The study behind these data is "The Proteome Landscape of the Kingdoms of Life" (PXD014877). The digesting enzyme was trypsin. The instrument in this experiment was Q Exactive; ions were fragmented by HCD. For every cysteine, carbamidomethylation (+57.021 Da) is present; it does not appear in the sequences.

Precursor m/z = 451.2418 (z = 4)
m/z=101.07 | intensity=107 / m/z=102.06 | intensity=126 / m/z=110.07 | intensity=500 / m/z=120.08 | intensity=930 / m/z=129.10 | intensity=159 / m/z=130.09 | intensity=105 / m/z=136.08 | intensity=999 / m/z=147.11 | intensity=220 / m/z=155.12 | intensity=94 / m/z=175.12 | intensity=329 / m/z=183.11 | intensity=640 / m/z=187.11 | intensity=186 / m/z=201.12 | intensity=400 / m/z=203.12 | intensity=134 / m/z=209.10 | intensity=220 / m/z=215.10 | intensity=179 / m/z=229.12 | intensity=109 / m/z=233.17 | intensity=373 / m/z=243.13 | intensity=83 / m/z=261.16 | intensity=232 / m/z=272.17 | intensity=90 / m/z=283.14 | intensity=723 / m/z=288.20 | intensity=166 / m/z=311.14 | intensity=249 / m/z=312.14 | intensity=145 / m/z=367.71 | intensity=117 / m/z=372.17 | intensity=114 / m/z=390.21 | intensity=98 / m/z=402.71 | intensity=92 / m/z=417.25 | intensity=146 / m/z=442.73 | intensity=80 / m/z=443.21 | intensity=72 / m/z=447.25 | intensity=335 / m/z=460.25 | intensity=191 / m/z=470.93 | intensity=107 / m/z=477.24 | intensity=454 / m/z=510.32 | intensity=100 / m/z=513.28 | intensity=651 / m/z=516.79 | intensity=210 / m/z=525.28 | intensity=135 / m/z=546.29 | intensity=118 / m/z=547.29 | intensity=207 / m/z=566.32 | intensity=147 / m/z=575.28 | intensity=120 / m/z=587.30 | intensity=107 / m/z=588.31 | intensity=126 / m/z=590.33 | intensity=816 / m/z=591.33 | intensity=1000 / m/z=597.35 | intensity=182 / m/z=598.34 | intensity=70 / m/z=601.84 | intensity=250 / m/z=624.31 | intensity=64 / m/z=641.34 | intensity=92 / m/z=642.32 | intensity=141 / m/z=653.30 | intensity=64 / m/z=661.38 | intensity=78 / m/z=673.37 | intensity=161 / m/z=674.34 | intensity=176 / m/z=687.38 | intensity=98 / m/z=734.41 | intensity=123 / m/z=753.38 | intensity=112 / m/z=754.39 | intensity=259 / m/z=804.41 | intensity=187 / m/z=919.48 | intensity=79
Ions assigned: 175.12: y1 +R; 510.32: y4 +HVV; 597.35: y5 +S; 734.41: y6 +H; 367.71: y6^2+; 919.48: y8 +GQ; 460.25: y8^2+; 516.79: y9^2+ +L; 566.32: y10^2+ +V; 601.84: y11^2+ +A; 447.25: y12^3+ +H; 470.93: y13^3+ +A; 525.28: y14^3+ +Y; 229.12: b2 +EV; 477.24: b13^3+; 661.38: y12-H2O^2+; 653.30: b6-H2O; 102.06: a1; 201.12: a2; 372.17: int. YAH; 101.07: Imm-Q; 110.07: Imm-H; 136.08: Imm-Y
Potential peptides: {"EVYAHAVLGQHSHVVR": 0.99}
Calculated mass: 1800.9383 Da
Mass error: -0.1 ppm
Backbone bonds with an ion: 12 of 15
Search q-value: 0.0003
Order not shown by the fragments: E1-V2, G9-Q10